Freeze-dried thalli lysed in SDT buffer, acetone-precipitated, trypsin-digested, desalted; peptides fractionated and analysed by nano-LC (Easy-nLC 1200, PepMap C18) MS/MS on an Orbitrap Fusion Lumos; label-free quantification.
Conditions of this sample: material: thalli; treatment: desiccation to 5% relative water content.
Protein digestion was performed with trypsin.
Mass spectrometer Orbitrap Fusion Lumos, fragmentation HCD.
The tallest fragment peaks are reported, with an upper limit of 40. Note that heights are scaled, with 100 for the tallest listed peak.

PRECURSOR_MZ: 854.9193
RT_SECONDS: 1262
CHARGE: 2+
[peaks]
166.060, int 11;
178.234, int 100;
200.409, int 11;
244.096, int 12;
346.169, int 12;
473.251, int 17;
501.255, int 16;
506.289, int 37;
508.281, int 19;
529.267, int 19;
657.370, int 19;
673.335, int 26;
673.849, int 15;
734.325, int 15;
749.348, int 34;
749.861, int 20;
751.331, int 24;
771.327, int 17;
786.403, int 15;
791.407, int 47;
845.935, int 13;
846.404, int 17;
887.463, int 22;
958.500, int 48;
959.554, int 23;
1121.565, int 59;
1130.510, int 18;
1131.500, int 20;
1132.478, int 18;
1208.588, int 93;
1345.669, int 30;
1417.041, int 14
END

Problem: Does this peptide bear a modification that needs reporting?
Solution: No modification to report.

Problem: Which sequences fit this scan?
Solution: YSLHSYATEKPEGAR [very high, 99%]

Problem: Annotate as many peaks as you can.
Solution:
a4: 473.251
b4: 501.255
y5: 529.267
y6: 657.370
y12(2+): 673.335
b6: 751.331
y7: 786.403
parent-NH3(2+): 846.404
y8: 887.463
y9: 958.500
y10: 1121.565
y11: 1208.588
y12: 1345.669

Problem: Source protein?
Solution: Ribulose bisphosphate carboxylase small subunit (rbcS, Q760T4, Pyropia yezoensis), residues 123 to 137; the same sequence is also encoded elsewhere (other genes: 1).

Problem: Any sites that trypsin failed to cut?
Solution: Count: 0.

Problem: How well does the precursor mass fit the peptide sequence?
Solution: The theoretical m/z is 854.9181, which gives an error of +1.4 ppm.

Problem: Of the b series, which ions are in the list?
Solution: b4 and b6.